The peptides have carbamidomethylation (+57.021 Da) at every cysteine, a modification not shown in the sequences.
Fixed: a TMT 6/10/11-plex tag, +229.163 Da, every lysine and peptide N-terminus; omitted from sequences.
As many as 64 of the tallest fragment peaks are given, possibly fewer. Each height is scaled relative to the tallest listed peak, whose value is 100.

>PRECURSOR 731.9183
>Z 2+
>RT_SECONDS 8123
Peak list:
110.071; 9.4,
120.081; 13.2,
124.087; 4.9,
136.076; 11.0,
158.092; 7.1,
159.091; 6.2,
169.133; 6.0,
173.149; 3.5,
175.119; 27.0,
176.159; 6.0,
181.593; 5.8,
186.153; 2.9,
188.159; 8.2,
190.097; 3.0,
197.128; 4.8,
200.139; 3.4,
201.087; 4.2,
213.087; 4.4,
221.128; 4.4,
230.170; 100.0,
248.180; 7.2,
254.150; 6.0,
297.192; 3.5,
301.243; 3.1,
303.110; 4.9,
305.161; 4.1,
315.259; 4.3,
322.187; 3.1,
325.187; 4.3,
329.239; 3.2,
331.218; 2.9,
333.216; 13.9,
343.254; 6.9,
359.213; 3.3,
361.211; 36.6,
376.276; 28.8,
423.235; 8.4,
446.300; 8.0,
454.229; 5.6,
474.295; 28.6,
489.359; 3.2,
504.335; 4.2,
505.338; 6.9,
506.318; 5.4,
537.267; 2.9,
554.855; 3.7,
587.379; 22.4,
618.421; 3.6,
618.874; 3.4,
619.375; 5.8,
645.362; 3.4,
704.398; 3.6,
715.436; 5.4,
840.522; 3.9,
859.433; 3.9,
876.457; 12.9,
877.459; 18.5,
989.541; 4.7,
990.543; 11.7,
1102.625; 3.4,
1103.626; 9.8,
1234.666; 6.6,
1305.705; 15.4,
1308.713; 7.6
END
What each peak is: 175.12 -> y1 +R; 322.19 -> y2 +F; 423.24 -> y3 +T; 876.46 -> y8; 989.54 -> y9 +L; 1102.63 -> y10 +I; 361.21 -> b1 +M; 474.30 -> b2 +I; 587.38 -> b3 +L; 840.52 -> b6 +PVG; 158.09 -> y1-NH3; 305.16 -> y2-NH3; 859.43 -> y8-NH3; 333.22 -> a1; 446.30 -> a2; 254.15 -> internal PVG; 325.19 -> internal PVGA; 454.23 -> internal PVGAE; 120.08 -> imm(F); 230.17 -> cleaved tag
Proposed peptides:
* MILPVGAETFR [high]
Modifications: only the fixed ones | Mass error: +0.3 ppm | Protein: phosphopyruvate hydratase (ENO1, A0A0B8RSY9) | Residues: 169-179 | Organism: Sus scrofa | Precursor neutral mass: 1461.822 Da | Peptide ends: one end was not made by the enzyme

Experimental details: The analysed material came from Sus scrofa domesticus. Sample conditions: material: lung tissue; tmt mix: control and hydrogen sulfide inhalation lung samples; fraction: fraction 4. Peptides were produced with trypsin as the protease. Note that the data were acquired on Orbitrap Fusion Lumos with HCD fragmentation.